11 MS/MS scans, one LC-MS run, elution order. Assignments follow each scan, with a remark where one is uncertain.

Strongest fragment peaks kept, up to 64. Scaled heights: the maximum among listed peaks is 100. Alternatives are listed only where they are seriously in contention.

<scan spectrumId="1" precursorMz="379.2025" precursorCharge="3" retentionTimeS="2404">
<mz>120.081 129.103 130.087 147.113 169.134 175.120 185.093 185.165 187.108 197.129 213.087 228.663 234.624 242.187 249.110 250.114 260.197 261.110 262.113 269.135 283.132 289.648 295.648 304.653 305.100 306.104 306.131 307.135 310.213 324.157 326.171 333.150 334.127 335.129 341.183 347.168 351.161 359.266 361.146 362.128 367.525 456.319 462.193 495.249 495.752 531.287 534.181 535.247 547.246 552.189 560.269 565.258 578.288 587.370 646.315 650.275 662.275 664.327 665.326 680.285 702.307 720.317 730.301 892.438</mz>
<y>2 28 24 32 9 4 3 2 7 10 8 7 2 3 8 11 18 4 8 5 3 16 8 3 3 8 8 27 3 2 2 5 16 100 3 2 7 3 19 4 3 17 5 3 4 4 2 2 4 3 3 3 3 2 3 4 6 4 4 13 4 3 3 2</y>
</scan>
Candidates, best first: no reliable match

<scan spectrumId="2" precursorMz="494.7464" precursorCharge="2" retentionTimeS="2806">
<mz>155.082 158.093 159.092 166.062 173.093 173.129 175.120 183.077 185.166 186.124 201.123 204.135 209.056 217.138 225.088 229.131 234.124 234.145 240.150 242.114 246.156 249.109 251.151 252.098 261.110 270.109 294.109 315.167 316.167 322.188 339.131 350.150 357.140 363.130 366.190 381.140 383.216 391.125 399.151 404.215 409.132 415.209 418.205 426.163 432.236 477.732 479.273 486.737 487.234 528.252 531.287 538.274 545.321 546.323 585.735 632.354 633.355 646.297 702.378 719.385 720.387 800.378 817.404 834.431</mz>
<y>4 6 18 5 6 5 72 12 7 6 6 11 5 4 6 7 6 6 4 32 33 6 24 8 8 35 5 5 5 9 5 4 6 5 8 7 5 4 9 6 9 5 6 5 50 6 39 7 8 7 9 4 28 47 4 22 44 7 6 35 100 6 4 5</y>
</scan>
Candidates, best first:
1. (+26.02)-ENSSLWAR [80%]
2. something unlisted [20%]
Fragment annotation: 175.120 y(1) | 432.236 y(3) | 270.109 b(2) | 719.385 y(6) | 246.156 y(2) | 242.114 a(2) | 545.321 y(4) | 632.354 y(5) | 159.092 imm W | 252.098 b(2)-H2O | 229.131 y(2)-NH3 | 201.123 int(SL) | 357.140 b(3) | 158.093 y(1)-NH3 | 426.163 b(4)-H2O | 173.129 int(SL-CO) | 415.209 y(3)-NH3 | 339.131 b(3)-H2O

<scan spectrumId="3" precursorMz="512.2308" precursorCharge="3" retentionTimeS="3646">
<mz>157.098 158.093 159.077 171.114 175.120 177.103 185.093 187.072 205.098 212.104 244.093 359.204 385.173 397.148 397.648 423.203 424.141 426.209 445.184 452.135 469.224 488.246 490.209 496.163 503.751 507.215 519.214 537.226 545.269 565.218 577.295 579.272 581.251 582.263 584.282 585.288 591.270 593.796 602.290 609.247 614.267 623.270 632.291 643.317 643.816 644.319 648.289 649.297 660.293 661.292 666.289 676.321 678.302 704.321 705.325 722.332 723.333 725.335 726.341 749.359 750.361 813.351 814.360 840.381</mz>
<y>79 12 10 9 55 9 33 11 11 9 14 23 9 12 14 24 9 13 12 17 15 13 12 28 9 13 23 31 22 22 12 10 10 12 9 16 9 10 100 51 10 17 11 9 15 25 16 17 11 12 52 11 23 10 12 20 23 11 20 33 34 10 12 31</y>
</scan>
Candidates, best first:
1. SPTGEIIFGGETM(+15.99)R and an aluminium ion in place of three protons (+23.958 Da), position not fixed by the fragments [90%]
Fragment annotation: 602.290 y(6)-CH4SO | 157.098 a(2) | 175.120 y(1) | 666.289 y(6) | 609.247 b(6) | 749.359 y(7)-CH4SO | 185.093 b(2) | 496.163 b(5) | 423.203 y(3) | 359.204 y(3)-CH4SO | 545.269 y(5)-CH4SO | 722.332 b(7) | 244.093 int(GGE) | 488.246 y(4)-CH4SO | 158.093 y(1)-NH3 | 813.351 y(7) | 581.251 a(6) | 704.321 b(7)-H2O | 212.104 y(3)^2

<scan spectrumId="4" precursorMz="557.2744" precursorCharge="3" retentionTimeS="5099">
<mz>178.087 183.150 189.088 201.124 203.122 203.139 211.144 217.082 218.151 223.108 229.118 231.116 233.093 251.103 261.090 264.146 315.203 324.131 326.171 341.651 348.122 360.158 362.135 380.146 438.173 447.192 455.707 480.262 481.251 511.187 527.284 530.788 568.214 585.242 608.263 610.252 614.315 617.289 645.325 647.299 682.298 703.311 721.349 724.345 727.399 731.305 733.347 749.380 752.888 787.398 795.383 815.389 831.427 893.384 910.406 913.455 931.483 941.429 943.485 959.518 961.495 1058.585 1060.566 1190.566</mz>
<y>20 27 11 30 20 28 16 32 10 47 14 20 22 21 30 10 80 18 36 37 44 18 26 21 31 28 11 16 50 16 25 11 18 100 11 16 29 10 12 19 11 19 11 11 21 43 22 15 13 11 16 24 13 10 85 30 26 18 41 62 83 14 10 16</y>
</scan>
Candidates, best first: no peptide assigned

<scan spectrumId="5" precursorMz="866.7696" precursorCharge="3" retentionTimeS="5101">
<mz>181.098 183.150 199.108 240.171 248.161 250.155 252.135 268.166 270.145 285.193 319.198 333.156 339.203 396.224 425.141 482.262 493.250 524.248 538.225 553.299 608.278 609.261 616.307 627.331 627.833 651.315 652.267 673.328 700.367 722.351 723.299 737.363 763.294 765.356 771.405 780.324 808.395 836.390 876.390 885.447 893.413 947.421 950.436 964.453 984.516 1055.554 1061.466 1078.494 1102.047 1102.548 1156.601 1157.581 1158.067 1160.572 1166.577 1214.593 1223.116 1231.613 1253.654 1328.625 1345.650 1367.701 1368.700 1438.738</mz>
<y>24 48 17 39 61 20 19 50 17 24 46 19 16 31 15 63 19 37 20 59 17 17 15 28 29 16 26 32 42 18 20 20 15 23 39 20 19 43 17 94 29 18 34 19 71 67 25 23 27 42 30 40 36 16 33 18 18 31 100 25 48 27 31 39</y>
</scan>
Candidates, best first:
1. GPIQNLDDH(+57.02)LANPTAVNAFAYATK [45%]
2. GPIQNLDD(+57.02)HLANPTAVNAFAYATK [15%]
3. GPIQNLD(+57.02)DHLANPTAVNAFAYATK [15%]
4. something unlisted [25%]
Fragment annotation for the first candidate: 1253.654 y(12) | 885.447 y(8) | 984.516 y(9) | 1055.554 y(10) | 482.262 y(4) | 248.161 y(2) | 553.299 y(5) | 268.166 b(3) | 1345.650 b(12) | 319.198 y(3) | 1102.548 y(20)^2 isotope | 700.367 y(6) | 771.405 y(7) | 240.171 a(3) | 1438.738 y(14) | 524.248 b(9)^2 | 673.328 b(12)^2 | 1368.700 y(13) isotope | 1231.613 b(11) | 396.224 b(4) | 1156.601 y(11) | 627.833 y(12)^2 isotope | 627.331 y(12)^2 | 1102.047 y(20)^2 | 1367.701 y(13) | 1328.625 b(12)-NH3 | 181.098 int(PT-H2O) | 250.155 b(3)-H2O | 538.225 int(LDDH(+57.02)) | 333.156 int(NAF) | 252.135 int(PTA-H2O) | 493.250 int(H(+57.02)LAN) | 1214.593 b(11)-NH3 | 199.108 int(PT) | 270.145 int(PTA) | 1160.572 b(10) | 339.203 int(PIQ) | 425.141 int(DDH(+57.02)) | 616.307 b(11)^2

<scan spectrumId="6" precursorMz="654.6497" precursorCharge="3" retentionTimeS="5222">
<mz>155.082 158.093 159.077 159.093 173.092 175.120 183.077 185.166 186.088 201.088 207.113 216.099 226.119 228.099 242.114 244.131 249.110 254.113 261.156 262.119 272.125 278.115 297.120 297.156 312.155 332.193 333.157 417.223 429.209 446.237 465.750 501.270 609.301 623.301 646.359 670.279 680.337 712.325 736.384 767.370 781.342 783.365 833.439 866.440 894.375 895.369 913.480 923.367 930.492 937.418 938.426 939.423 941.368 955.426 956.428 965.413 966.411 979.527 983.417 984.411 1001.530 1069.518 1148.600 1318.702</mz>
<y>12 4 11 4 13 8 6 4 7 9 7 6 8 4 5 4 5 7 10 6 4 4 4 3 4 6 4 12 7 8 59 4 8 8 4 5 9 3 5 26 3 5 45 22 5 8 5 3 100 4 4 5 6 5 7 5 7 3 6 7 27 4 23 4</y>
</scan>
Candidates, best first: not identified

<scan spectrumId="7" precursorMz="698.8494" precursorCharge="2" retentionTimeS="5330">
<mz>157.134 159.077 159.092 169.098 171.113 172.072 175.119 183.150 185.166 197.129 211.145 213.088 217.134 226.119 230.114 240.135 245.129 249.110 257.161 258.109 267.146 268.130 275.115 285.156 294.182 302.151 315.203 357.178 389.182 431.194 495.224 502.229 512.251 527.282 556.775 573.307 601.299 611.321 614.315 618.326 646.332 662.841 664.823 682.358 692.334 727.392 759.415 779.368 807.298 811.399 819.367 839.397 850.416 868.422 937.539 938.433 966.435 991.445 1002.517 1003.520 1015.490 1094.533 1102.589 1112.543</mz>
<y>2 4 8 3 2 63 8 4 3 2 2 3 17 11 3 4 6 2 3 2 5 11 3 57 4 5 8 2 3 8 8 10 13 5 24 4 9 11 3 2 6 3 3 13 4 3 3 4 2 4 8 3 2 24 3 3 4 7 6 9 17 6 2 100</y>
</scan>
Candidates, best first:
1. NGIPFGEAVW(+31.99)FK [90%]
Formula: C67H93N15O18; Precursor mass error: +1.4 ppm; Intensity explained: 76%
Fragment annotation: 1112.543 y(9) | 172.072 b(2) | 285.156 b(3) | 868.422 y(7) | 556.775 y(9)^2 | 1015.490 y(8) | 217.134 int(PF-CO) | 682.358 y(5) | 512.251 y(3) | 611.321 y(4) | 268.130 b(3)-NH3 | 502.229 int(PFGEA) | 601.299 int(PFGEAV) | 495.224 y(3)-NH3 | 159.092 imm W | 431.194 int(PFGE) | 245.129 int(PF) | 1094.533 y(9)-H2O | 302.151 int(PFG) | 267.146 b(3)-H2O | 183.150 int(IP-CO) | 811.399 y(6) | 294.182 y(2) | 257.161 a(3) | 389.182 int(AVW(+31.99)) | 171.113 int(GI) | 258.109 int(GEA) | 211.145 int(IP) | 357.178 int(GEAV) | 850.416 y(7)-H2O

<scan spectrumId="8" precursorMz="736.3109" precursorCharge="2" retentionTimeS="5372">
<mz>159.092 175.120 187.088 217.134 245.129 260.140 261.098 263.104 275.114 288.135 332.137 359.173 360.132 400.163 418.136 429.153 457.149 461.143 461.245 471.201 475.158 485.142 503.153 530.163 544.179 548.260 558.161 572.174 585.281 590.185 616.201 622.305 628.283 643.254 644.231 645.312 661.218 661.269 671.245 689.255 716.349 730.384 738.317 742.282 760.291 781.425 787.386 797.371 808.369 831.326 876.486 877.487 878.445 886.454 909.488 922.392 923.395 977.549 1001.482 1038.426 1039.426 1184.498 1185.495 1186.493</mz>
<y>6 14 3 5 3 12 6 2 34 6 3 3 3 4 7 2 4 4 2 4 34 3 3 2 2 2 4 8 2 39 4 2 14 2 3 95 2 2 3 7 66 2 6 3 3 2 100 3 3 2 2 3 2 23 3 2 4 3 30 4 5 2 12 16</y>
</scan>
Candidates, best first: no reliable match

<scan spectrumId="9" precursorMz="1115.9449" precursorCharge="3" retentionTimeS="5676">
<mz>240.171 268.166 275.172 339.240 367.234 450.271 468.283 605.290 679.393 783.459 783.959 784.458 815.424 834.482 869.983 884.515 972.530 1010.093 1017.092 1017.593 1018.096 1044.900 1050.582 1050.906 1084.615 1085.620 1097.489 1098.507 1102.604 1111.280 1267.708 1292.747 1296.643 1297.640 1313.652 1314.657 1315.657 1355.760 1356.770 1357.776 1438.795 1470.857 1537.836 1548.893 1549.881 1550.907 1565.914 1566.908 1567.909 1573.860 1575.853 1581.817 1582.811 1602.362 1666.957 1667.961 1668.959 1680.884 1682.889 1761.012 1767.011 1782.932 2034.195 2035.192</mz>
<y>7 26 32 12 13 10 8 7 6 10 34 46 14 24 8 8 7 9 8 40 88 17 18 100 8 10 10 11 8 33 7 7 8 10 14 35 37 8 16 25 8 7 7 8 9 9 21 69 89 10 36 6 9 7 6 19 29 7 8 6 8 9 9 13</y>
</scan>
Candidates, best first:
1. AKPSKVNSDFQE(-18.01)PGLVTPLGTLLRPLNSEAGK [15%]
2. AKPSKVNSD(-18.01)FQEPGLVTPLGTLLRPLNSEAGK [10%]
3. AKPS(-18.01)KVNSDFQEPGLVTPLGTLLRPLNSEAGK [5%]
4. AKPSKVNS(-18.01)DFQEPGLVTPLGTLLRPLNSEAGK [5%]
5. something unlisted [65%]
Fragment annotation for the first candidate: 275.172 y(3) | 1565.914 y(15) | 815.424 y(8) | 1313.652 b(12) | 783.459 y(15)^2 | 1297.640 b(12)-NH3 isotope | 1085.620 y(10) isotope | 1573.860 y(30)^2 | 1355.760 y(13) | 1084.615 y(10) | 1296.643 b(12)-NH3 | 1548.893 y(15)-NH3 | 1017.092 y(20)^2 | 1267.708 y(24)^2 | 605.290 y(6) | 1666.957 y(16)

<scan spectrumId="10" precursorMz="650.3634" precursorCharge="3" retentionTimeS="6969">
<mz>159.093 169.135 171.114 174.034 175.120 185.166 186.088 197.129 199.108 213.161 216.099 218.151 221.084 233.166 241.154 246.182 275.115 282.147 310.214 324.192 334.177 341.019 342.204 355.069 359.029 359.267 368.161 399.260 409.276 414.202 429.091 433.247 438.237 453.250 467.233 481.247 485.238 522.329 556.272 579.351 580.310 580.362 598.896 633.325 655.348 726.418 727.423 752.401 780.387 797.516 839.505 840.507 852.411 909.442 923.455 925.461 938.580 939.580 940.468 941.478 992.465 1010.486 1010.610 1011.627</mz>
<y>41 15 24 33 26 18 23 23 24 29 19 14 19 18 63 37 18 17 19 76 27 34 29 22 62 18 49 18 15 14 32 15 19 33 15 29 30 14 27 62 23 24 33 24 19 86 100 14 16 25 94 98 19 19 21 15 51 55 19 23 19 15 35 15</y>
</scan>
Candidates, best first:
1. (+27.99)-VITNPTTNAAVIFGYLVK [85%]
2. something unlisted [15%]
Formula: C91H145N21O26; Precursor mass error: +0.7 ppm; Intensity explained: 49%
Fragment annotation: 840.507 y(7) isotope | 839.505 y(7) | 726.418 y(6) | 324.192 b(3)-H2O | 241.154 b(2) | 579.351 y(5) | 939.580 y(8) isotope | 938.580 y(8) | 368.161 int(FGY) | 246.182 y(2) | 485.238 int(PTTNA) | 213.161 a(2) | 481.247 int(IFGY) | 342.204 b(3) | 556.272 int(PTTNAA) | 334.177 int(GYL) | 923.455 b(9)-NH3 | 438.237 b(4)-H2O | 852.411 b(8)-NH3 | 940.468 b(9) | 359.267 y(3) | 433.247 int(GYLV) | 522.329 y(4) | 414.202 int(TNPT)

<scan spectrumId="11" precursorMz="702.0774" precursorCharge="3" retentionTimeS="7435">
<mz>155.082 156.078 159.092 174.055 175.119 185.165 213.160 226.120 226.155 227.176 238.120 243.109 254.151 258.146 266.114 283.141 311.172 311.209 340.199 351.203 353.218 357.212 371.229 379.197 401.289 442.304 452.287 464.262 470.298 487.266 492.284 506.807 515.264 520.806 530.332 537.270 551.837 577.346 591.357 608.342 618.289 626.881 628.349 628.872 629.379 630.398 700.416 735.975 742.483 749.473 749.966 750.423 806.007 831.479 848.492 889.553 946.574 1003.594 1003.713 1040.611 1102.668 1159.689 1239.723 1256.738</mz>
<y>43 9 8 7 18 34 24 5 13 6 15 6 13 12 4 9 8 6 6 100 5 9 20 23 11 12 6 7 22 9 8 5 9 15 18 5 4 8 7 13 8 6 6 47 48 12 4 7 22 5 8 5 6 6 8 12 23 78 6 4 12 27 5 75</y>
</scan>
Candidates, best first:
1. IVTGVPD(-18.01)AIPGVGGFIVELLR [85%]
2. something unlisted [15%]
Formula: C99H162N24O26; Precursor mass error: +0.6 ppm; Intensity explained: 66%
Fragment annotation: 1003.594 y(9) | 1256.738 y(12) | 629.379 y(12)^2 isotope | 628.872 y(12)^2 | 155.082 int(PG) | 185.165 a(2) | 1159.689 y(11) | 213.160 b(2) | 379.197 int(PD(-18.01)AI) | 946.574 y(8) | 742.483 y(6) | 470.298 b(5) | 371.229 b(4) | 175.119 y(1) | 530.332 y(4) | 254.151 int(GVP) | 258.146 int(VTG) | 442.304 a(5) | 1102.668 y(10) | 889.553 y(7) | 401.289 y(3) | 515.264 int(PGVGGF) | 357.212 int(VTGV) | 311.172 int(PGVG) | 848.492 b(9) | 452.287 b(5)-H2O | 227.176 int(LL) | 353.218 b(4)-H2O | 1239.723 y(12)-NH3 | 551.837 y(10)^2 | 266.114 int(PD(-18.01)A)

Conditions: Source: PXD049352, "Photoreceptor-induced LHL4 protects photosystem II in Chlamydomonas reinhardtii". Biological source: Chlamydomonas reinhardtii. For digestion, trypsin was used. The instrument was Orbitrap Exploris 480.